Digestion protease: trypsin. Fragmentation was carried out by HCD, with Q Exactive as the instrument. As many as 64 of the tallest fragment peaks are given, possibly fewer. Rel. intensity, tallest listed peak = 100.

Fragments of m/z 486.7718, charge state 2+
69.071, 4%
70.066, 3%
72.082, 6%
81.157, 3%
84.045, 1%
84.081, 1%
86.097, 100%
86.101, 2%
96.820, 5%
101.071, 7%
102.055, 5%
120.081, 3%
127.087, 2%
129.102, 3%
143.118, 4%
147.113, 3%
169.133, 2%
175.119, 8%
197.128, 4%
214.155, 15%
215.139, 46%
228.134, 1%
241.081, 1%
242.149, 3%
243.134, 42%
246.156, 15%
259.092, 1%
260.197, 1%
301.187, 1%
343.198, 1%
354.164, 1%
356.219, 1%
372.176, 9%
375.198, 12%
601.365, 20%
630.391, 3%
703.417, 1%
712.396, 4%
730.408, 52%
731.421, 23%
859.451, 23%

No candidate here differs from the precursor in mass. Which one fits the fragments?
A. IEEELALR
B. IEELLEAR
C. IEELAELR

B.

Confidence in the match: 99%
Peak annotations:
84.045: imm E-H2O
86.097: imm L/I
102.055: imm E
175.119: y1
215.139: a2
241.081: internal-EE-H2O
243.134: b2
246.156: y2
259.092: internal-EE
301.187: y5^2
354.164: b3-H2O
356.219: internal-ELL
372.176: b3
375.198: y3
601.365: y5
712.396: y6-H2O
730.408: y6
859.451: y7